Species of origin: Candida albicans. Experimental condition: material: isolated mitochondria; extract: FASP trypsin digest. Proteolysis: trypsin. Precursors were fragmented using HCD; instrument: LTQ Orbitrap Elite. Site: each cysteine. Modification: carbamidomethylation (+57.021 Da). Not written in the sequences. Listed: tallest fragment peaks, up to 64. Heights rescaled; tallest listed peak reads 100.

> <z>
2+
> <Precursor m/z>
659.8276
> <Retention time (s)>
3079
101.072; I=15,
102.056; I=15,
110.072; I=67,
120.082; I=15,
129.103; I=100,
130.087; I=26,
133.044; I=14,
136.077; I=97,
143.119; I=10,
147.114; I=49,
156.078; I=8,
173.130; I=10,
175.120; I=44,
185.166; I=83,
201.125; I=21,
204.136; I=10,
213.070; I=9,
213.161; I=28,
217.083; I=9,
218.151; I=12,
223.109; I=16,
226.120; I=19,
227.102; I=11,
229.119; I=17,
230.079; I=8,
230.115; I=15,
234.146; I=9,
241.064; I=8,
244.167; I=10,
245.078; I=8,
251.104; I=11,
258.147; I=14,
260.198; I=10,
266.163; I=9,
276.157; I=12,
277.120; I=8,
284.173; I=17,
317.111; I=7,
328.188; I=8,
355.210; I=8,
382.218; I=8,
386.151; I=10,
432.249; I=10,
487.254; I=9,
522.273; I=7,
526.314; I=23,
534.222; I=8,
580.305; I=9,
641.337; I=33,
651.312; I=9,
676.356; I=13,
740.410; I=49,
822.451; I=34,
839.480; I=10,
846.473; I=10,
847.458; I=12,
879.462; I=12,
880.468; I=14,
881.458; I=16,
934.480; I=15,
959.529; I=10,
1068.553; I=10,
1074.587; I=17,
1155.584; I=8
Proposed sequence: YSDNVVDTLHR (0.99)
Precursor error: +7.1 ppm
Intensity explained: 34%
Cleavages seen: 7 of 10
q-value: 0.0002
What each peak is:
ion	m/z
imm(H)	110.072
imm(Y)	136.077
y1+	175.120
a2+	223.109
b2+	251.104
internal-SDN	317.111
y4+	526.314
y5+	641.337
precursor-NH3++	651.312
y6+	740.410
y7-NH3+	822.451
y7+	839.480
y9+	1068.553
y10+	1155.584